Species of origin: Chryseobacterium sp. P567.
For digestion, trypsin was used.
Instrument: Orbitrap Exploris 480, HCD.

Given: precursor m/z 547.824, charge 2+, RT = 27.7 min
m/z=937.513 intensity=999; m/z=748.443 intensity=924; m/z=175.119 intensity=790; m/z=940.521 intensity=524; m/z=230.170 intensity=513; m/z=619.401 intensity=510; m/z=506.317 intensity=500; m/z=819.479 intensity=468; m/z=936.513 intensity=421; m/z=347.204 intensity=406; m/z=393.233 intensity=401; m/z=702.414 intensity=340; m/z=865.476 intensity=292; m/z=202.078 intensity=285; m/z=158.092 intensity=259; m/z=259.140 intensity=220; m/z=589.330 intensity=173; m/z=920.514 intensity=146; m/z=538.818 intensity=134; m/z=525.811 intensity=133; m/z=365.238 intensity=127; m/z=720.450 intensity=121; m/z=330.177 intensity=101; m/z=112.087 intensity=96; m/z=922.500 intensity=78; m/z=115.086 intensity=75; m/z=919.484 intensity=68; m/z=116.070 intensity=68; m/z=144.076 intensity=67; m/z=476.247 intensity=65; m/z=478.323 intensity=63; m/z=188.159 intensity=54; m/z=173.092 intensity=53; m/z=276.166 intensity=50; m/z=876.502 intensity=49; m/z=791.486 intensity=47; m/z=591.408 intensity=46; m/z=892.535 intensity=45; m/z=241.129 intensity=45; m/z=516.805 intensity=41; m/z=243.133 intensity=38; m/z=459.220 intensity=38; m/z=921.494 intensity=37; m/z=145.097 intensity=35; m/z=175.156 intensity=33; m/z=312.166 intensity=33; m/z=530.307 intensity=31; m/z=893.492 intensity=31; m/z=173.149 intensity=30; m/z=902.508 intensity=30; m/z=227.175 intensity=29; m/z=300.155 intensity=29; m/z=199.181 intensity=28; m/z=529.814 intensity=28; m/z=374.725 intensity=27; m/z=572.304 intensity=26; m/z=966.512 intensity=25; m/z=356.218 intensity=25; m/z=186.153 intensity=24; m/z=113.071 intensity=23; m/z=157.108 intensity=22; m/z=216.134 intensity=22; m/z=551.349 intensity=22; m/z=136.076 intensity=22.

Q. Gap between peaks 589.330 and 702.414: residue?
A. Observed 113.084, residue mass 113.084, matched to leucine or isoleucine (L/I).

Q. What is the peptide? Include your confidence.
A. [TMT6plex]-YLLEATR
Match confidence: firm, 99%

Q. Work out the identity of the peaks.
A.
  175.119 y1
  276.166 y2
  347.204 y3
  476.247 y4
  589.330 y5
  702.414 y6
  393.233 b1
  506.317 b2
  619.401 b3
  748.443 b4
  819.479 b5
  157.108 y1-H2O
  158.092 y1-NH3
  259.140 y2-NH3
  330.177 y3-NH3
  459.220 y4-NH3
  572.304 y5-NH3
  365.238 a1
  478.323 a2
  591.408 a3
  720.450 a4
  791.486 a5
  538.818 precursor-H2O^2
  145.097 int. AT-CO
  173.092 int. AT
  199.181 int. LL-CO
  227.175 int. LL
  243.133 int. LE
  356.218 int. LLE
  112.087 imm(R-NH3)
  136.076 imm(Y)
  230.170 cleaved tag